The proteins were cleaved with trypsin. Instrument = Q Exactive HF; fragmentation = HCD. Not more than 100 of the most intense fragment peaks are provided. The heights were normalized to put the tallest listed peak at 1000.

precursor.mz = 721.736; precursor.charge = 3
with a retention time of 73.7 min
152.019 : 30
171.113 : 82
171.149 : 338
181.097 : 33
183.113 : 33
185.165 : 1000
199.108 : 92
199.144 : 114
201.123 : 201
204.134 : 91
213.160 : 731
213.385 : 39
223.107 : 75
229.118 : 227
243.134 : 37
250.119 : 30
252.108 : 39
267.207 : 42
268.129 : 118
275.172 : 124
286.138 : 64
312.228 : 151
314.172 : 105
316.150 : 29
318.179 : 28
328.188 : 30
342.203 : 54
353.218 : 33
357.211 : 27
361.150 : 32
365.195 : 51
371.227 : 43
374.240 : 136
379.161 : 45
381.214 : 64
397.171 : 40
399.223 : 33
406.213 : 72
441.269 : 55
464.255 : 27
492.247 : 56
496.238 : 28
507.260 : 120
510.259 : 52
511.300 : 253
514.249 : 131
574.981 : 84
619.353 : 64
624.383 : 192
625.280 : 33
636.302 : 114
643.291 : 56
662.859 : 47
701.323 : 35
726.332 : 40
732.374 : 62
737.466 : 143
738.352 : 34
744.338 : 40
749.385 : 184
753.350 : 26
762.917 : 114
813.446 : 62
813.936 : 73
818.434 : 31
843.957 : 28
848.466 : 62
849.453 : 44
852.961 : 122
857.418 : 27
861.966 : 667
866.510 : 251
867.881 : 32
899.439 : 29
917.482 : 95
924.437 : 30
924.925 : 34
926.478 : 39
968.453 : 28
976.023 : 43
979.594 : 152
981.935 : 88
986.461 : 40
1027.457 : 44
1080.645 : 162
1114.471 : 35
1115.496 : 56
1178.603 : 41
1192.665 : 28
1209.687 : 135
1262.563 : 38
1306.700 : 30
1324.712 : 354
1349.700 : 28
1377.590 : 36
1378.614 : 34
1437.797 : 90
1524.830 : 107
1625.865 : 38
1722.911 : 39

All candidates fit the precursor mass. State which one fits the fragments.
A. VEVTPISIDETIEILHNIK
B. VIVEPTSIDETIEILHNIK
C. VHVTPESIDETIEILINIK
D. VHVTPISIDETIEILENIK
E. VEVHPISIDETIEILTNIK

Answer: B (VIVEPTSIDETIEILHNIK). The matched b and y ions number 15 for A, 20 for B, 1 for C, 1 for D and 3 for E.

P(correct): 0.90
Other possibilities: VIVEPTTVDETIEILHNIK (0.10)
Fragment matches under the best match: y(3) = 374.240 | y(4) = 511.300 | y(5) = 624.383 | y(6) = 737.466 | y(7) = 866.510 | y(8) = 979.594 | y(9) = 1080.645 | y(10) = 1209.687 | y(11) = 1324.712 | y(11)++ = 662.859 | y(12) = 1437.797 | y(13) = 1524.830 | y(13)++ = 762.917 | y(14) = 1625.865 | y(14)++ = 813.446 | y(15)++ = 861.966 | y(17)++ = 976.023 | b(2) = 213.160 | b(3) = 312.228 | b(4) = 441.269 | y(3)-NH3 = 357.211 | y(10)-NH3 = 1192.665 | y(11)-H2O = 1306.700 | y(15)-H2O++ = 852.961 | y(16)-H2O++ = 917.482 | a(2) = 185.165 | int(PT-CO) = 171.113 | int(PT-H2O) = 181.097 | int(SI-H2O) = 183.113 | int(PT) = 199.108 | int(SI) = 201.123 | int(VE) = 229.118 | int(IE) = 243.134 | int(HN) = 252.108 | int(PTS-H2O) = 268.129 | int(PTS) = 286.138 | int(SID) = 316.150 | int(IVE) = 342.203 | int(LHN) = 365.195 | int(PTSI) = 399.223 | int(PTSID) = 514.249 | int(PTSIDE) = 643.291